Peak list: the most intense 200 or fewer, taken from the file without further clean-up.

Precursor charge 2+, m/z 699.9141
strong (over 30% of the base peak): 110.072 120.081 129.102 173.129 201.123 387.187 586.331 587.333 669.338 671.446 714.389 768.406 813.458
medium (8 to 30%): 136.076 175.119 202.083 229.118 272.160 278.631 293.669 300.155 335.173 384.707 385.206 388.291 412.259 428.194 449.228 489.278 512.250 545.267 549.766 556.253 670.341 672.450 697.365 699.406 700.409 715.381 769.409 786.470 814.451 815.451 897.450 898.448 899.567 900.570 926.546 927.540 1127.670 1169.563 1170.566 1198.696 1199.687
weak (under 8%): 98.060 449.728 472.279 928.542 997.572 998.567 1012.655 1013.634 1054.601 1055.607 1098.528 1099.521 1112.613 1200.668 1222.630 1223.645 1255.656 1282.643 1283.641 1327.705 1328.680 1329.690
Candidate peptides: {"SLADILDPSVKIK": "99%"}
Modified residues: none
Elemental formula: C63H111N15O20
Calculated monoisotopic mass: 1397.8130 Da
Precursor error: +0.5 ppm
Cleavages seen: 7 of 12
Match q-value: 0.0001
Source protein: Protein Shroom2 (Shroom2, A2ALU4)
Residues: 1197-1209
Species: Mus musculus
Neutral mass: 1397.814 Da
Order not fixed by the main ion series: S1-L2, P8-V10, K11-K13
Peaks accounted for: 129.102 = y1-18 | 173.129 = a2 | 201.123 = b2 | 272.160 = b3 | 300.155 = internal LAD | 387.187 = b4 | 388.291 = y3 | 412.259 = internal PSVK | 671.446 = y6 | 672.450 = y6 M+1 | 786.470 = y7 | 899.567 = y8 | 900.570 = y8 M+1 | 1012.655 = y9 | 1127.670 = y10 | 1198.696 = y11

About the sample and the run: In terms of species, the sample is from Mus musculus. Sample conditions: material: nuclear extract; extract: GFP-trap immunoprecipitate. Proteins were digested with trypsin. Measured on Q Exactive HF-X (HCD).